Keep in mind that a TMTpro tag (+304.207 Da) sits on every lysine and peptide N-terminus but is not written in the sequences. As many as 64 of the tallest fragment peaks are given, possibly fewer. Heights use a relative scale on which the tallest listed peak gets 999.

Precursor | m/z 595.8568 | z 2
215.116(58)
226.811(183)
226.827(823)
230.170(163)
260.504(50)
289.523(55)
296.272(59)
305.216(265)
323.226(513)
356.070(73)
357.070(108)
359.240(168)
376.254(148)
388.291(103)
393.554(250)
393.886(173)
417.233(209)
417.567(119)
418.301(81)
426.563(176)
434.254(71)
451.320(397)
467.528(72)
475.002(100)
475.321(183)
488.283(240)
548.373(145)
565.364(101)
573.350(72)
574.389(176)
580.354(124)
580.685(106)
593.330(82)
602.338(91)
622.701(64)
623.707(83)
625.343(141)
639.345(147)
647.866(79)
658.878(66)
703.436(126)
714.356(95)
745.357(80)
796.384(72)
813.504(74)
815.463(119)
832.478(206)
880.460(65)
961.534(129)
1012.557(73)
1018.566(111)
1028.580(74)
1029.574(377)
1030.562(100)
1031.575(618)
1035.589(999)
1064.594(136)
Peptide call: AVVEELAR
P(correct): 90%
Molecular formula: C46[13C]7H92N12[15N]2O16 | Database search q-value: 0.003 | Precursor neutral mass: 1189.699 Da
Matched peaks: whole tag = 305.216; y3 = 359.240; b1 = 376.254; b2 = 475.321; y4 = 488.283; b3 = 574.389; b4 = 703.436; y7 = 815.463; b5 = 832.478

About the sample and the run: Protease used: trypsin. Data were collected on Orbitrap Fusion Lumos.